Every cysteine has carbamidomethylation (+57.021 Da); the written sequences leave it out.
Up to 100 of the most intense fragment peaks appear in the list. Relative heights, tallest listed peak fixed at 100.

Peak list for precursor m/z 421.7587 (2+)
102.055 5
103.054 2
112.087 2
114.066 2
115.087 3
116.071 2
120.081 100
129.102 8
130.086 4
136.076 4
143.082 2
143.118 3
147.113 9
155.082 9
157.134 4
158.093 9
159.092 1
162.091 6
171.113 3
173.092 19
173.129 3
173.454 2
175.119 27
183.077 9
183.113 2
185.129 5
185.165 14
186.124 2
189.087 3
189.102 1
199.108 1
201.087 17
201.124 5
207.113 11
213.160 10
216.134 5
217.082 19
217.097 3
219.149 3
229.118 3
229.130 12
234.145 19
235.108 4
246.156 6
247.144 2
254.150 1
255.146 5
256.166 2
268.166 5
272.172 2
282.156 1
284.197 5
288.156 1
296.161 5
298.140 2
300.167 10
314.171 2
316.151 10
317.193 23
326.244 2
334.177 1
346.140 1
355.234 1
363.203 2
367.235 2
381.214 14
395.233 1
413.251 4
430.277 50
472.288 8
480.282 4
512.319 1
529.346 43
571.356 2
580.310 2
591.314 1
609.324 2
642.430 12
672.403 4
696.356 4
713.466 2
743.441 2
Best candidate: EAIVLAAR
Estimated probability: 0.99
Other possibilities: none in contention
Mods: none
Chemical formula: C37H67N11O11
Calculated mass: 841.5022 Da
Precursor mass error: +0.8 ppm
Intensity explained: 48%
Cleavages seen: 7 of 7
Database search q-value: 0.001
From protein: Citrate lyase subunit beta (citE, D5RB16)
Observed mass: 841.503 Da
Peak assignments:
ion	m/z
y1	175.119
y2	246.156
y3	317.193
y4	430.277
y5	529.346
y6	642.430
y7	713.466
b2	201.087
b3	314.171
y1-NH3	158.093
y2-NH3	229.130
y3-NH3	300.167
y5-NH3	512.319
b2-H2O	183.077
b3-H2O	296.161
b4-H2O	395.233
a1	102.055
a2	173.092
AA-CO internal	115.087
AA internal	143.082
AI-CO internal	157.134
AI internal	185.129
IV-CO internal	185.165
IV internal	213.160
LAA internal	256.166
AIV internal	284.197
IVL internal	326.244
VLAA internal	355.234
R-NH3 immonium	112.087
Apparently also in the isolation window: FSEVFSK, charge 2, m/z 422.22; its peaks: y1 147.113, y2 234.145, b2 235.108, y3 381.214, y4 480.282, y5 609.324, y6 696.356

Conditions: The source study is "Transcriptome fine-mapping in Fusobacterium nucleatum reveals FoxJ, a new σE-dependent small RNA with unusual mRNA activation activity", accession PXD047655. The biological source of the sample is Fusobacterium nucleatum subsp. nucleatum ATCC 23726. The study maps transcript 5' and 3' ends in Fusobacterium nucleatum and characterises FoxJ, a sigma E-dependent small RNA. Proteomics compared cells overexpressing FoxJ from a plasmid with empty-plasmid controls, by analysis of an excised SDS gel band and by label-free total proteome analysis. Conditions of this sample: strain: ATCC 23726; material: cells; genome: NZ_CP028109.1. The proteins were cleaved with trypsin. Instrument: Orbitrap Fusion (fragmentation by HCD).